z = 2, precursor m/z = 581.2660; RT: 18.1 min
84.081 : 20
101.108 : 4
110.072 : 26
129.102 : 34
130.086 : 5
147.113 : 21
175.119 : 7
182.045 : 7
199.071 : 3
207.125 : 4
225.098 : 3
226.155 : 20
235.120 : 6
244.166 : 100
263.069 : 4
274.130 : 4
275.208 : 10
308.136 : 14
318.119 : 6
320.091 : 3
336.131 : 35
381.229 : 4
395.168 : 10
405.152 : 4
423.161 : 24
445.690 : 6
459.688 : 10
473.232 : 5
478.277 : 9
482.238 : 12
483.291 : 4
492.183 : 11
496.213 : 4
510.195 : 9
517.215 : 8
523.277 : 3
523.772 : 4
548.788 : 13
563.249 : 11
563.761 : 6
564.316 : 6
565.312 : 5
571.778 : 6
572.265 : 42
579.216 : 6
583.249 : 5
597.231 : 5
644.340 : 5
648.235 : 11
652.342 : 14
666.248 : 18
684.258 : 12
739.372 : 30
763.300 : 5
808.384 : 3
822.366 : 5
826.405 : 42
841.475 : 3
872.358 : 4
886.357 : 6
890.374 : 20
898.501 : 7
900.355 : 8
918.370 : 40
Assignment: [Gln->pyro-Glu]-QSHSSSSPHPK [very high]
Modified residues: cyclisation to pyroglutamate on the N-terminus | Formula: C48H72N16O18 | Calculated mass: 1160.5210 Da | Error: -3.1 ppm | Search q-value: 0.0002 | Protein match: Serine/arginine repetitive matrix protein 2 (SRRM2, Q9UQ35) | Location: 833-843 | Organism: Homo sapiens | Neutral mass: 1160.517 Da
What each peak is:
- Imm-K-NH3, 84.081
- Imm-K, 101.108
- Imm-H, 110.072
- y(1)-H2O, 129.102
- y(1)-NH3, 130.086
- y(1), 147.113
- b(2)-NH3, 182.045
- b(2), 199.071
- int PH-CO, 207.125
- int SH, 225.098
- y(2)-H2O, 226.155
- int PH, 235.120
- y(2), 244.166
- a(3), 308.136
- b(3)-H2O, 318.119
- b(3), 336.131
- y(3), 381.229
- a(4), 395.168
- b(4)-H2O, 405.152
- b(4), 423.161
- b(9) 2+, 459.688
- y(9)-H2O 2+, 473.232
- y(4), 478.277
- y(9) 2+, 482.238
- b(5)-H2O, 492.183
- b(5), 510.195
- y(5), 565.312
- precursor-H2O 2+, 572.265
- b(6)-H2O, 579.216
- b(6), 597.231
- y(6), 652.342
- b(7)-H2O, 666.248
- b(7), 684.258
- y(7), 739.372
- b(8)-H2O, 763.300
- y(8), 826.405
- a(9), 890.374
- b(9)-H2O, 900.355
- b(9), 918.370

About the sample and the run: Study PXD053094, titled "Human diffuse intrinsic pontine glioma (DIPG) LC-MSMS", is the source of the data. In terms of species, the sample is from Homo sapiens. The enzyme used for digestion was trypsin. Acquisition: HCD on Q Exactive HF.